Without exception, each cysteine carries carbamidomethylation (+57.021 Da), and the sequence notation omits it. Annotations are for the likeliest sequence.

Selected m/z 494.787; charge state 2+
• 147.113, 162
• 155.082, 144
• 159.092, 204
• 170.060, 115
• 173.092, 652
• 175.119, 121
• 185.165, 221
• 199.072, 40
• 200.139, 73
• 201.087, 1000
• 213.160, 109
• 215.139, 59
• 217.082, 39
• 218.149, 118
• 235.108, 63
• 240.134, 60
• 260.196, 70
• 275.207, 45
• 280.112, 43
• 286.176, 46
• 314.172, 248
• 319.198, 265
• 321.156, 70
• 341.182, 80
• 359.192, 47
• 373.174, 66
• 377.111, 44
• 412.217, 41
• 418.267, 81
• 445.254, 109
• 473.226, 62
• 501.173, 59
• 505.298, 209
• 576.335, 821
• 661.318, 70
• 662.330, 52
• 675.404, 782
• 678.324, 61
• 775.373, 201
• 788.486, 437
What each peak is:
| m/z | ion |
|---|---|
| 147.113 | y1 +K |
| 218.149 | y2 +A |
| 319.198 | y3 +T |
| 418.267 | y4 +V |
| 505.298 | y5 +S |
| 576.335 | y6 +A |
| 675.404 | y7 +V |
| 788.486 | y8 +I |
| 201.087 | b2 +AE |
| 314.172 | b3 +I |
| 200.139 | y2-H2O |
| 173.092 | a2 |
| 286.176 | a3 |
| 185.165 | internal-IV-CO |
| 213.160 | internal-IV |
| 359.192 | internal-ASVT |
Ranked matches: {"AEIVASVTAK": "99%"}
Modifications: none; Chemical formula: C43H77N11O15; Backbone bonds with an ion: 8 of 9; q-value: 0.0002; Protein: Apolipoprotein B-100 (Apob, E9Q414); Protein's organism: Mus musculus; Residues the ladder does not order: A1-E2

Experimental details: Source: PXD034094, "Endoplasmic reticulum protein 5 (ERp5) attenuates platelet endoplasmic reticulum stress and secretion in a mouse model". The sample material stems from Mus musculus. Experimental condition: genotype: wild type; material: platelet releasate; treatment: thrombin 0.5 U/ml; time: 5 min; sex: male. Protease: trypsin. The spectra come from Q Exactive HF, and fragmentation was by HCD.